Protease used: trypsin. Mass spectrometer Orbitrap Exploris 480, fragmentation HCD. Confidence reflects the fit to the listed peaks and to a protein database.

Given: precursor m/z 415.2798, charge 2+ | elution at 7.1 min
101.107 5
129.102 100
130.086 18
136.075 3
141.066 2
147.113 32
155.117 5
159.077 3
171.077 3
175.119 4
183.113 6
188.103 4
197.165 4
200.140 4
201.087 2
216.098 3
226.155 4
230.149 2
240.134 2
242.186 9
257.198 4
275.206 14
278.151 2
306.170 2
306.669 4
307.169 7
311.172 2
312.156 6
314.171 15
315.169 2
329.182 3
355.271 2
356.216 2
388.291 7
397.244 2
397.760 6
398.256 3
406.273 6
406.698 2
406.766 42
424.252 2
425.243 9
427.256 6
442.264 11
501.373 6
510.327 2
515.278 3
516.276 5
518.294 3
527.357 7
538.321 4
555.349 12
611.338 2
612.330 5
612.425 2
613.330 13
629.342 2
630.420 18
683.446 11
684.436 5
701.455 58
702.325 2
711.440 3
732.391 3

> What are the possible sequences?
KAEILKK - 99%

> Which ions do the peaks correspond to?
101.107: a1 | 129.102: y1-H2O | 130.086: y1-NH3 | 147.113: y1 | 183.113: b2-NH3 | 200.140: b2 | 201.087: int. AE | 242.186: int. LK | 257.198: y2-H2O | 275.206: y2 | 311.172: b3-H2O | 312.156: b3-NH3 | 314.171: int. AEI | 329.182: b3 | 355.271: int. ILK | 356.216: int. EIL | 388.291: y3 | 406.273: prec-H2O++ | 406.766: prec-NH3++ | 424.252: b4-H2O | 425.243: b4-NH3 | 427.256: int. AEIL | 442.264: b4 | 501.373: y4 | 527.357: a5 | 538.321: b5-NH3 | 555.349: b5 | 630.420: y5 | 683.446: b6 | 684.436: y6-NH3 | 701.455: y6

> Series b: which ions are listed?
b2, b3, b4, b5 and b6.

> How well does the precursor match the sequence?
The m/z should be 415.2789 in theory, so the error is +2.1 ppm.

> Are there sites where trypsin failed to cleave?
Yes: after K1 and K6 (2 in all).